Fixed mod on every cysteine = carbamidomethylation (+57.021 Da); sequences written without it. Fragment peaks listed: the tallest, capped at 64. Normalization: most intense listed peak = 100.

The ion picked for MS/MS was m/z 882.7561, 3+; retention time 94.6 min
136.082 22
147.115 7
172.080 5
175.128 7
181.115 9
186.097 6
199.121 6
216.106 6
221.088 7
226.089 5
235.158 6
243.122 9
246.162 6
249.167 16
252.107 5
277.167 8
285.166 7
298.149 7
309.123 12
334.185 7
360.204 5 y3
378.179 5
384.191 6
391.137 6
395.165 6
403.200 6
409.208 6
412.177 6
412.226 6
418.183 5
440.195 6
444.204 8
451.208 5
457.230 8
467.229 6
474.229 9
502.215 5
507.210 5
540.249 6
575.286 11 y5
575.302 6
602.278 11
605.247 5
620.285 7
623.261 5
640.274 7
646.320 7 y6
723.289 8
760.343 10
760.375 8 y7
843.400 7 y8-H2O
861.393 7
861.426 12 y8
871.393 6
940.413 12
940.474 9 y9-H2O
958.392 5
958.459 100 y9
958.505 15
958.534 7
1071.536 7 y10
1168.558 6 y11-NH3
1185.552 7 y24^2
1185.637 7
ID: YLGNATPAENGGNTTNLPTNATNNAR (0.90)
Modified residues: none
Monoisotopic mass: 2645.2430 Da
Precursor error: +1.3 ppm
Matched intensity: 31%
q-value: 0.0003
Protein's organism: Helicobacter pylori
Measured neutral mass: 2645.246 Da
Residues the ladder does not order: Y1-L2, G3-N16, T22-N23, N24-R26

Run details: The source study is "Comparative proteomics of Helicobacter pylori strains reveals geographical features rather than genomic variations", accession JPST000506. Sample conditions: organism: Helicobacter pylori. Protease: trypsin.